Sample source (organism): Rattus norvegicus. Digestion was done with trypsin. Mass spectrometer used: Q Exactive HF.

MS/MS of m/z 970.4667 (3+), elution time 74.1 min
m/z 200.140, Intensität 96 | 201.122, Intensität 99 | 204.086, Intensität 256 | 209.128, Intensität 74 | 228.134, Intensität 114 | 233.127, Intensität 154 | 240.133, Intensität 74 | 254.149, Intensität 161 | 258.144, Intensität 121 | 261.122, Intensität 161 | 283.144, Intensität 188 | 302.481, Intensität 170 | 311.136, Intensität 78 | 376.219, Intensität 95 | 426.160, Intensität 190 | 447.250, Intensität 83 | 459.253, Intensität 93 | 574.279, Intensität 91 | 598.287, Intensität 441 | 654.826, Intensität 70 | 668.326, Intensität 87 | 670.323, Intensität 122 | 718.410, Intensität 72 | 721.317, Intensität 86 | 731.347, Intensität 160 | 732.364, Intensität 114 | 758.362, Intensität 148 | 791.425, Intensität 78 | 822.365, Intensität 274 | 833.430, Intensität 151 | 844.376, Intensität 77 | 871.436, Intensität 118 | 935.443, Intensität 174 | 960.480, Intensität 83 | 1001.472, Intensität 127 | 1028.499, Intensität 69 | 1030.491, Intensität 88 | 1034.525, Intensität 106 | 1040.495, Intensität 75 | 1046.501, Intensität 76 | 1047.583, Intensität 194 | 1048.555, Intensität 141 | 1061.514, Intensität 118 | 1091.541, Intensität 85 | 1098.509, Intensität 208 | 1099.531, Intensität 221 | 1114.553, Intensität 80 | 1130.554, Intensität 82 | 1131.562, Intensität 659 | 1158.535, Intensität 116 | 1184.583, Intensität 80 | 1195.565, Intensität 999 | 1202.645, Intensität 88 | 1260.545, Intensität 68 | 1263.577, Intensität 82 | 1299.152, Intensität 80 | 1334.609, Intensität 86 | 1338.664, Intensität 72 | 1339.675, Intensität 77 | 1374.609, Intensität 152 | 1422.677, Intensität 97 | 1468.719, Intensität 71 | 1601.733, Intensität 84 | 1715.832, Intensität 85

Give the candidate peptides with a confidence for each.
AKC[Nethylmaleimide]ELSSSVQTDINLPYLTM[Oxidation]DASGPK
How sure: high

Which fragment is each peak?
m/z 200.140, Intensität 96 [b2] | 201.122, Intensität 99 [?] | 204.086, Intensität 256 [?] | 209.128, Intensität 74 [?] | 228.134, Intensität 114 [?] | 233.127, Intensität 154 [?] | 240.133, Intensität 74 [?] | 254.149, Intensität 161 [?] | 258.144, Intensität 121 [?] | 261.122, Intensität 161 [?] | 283.144, Intensität 188 [?] | 302.481, Intensität 170 [?] | 311.136, Intensität 78 [?] | 376.219, Intensität 95 [?] | 426.160, Intensität 190 [?] | 447.250, Intensität 83 [?] | 459.253, Intensität 93 [y5] | 574.279, Intensität 91 [y6] | 598.287, Intensität 441 [y11²⁺] | 654.826, Intensität 70 [y12²⁺] | 668.326, Intensität 87 [?] | 670.323, Intensität 122 [b5] | 718.410, Intensität 72 [?] | 721.317, Intensität 86 [y7] | 731.347, Intensität 160 [?] | 732.364, Intensität 114 [?] | 758.362, Intensität 148 [y8-CH4SO] | 791.425, Intensität 78 [?] | 822.365, Intensität 274 [y8] | 833.430, Intensität 151 [?] | 844.376, Intensität 77 [b7] | 871.436, Intensität 118 [?] | 935.443, Intensität 174 [y9] | 960.480, Intensität 83 [?] | 1001.472, Intensität 127 [?] | 1028.499, Intensität 69 [?] | 1030.491, Intensität 88 [b9] | 1034.525, Intensität 106 [?] | 1040.495, Intensität 75 [?] | 1046.501, Intensität 76 [?] | 1047.583, Intensität 194 [?] | 1048.555, Intensität 141 [?] | 1061.514, Intensität 118 [?] | 1091.541, Intensität 85 [?] | 1098.509, Intensität 208 [y10] | 1099.531, Intensität 221 [?] | 1114.553, Intensität 80 [?] | 1130.554, Intensität 82 [a10] | 1131.562, Intensität 659 [y11-CH4SO] | 1158.535, Intensität 116 [b10] | 1184.583, Intensität 80 [?] | 1195.565, Intensität 999 [y11] | 1202.645, Intensität 88 [?] | 1260.545, Intensität 68 [?] | 1263.577, Intensität 82 [?] | 1299.152, Intensität 80 [?] | 1334.609, Intensität 86 [?] | 1338.664, Intensität 72 [?] | 1339.675, Intensität 77 [?] | 1374.609, Intensität 152 [b12] | 1422.677, Intensität 97 [y13] | 1468.719, Intensität 71 [?] | 1601.733, Intensität 84 [b14] | 1715.832, Intensität 85 [?]

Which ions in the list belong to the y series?
y5, y6, y7, y8, y9, y10, y11, y12 and y13.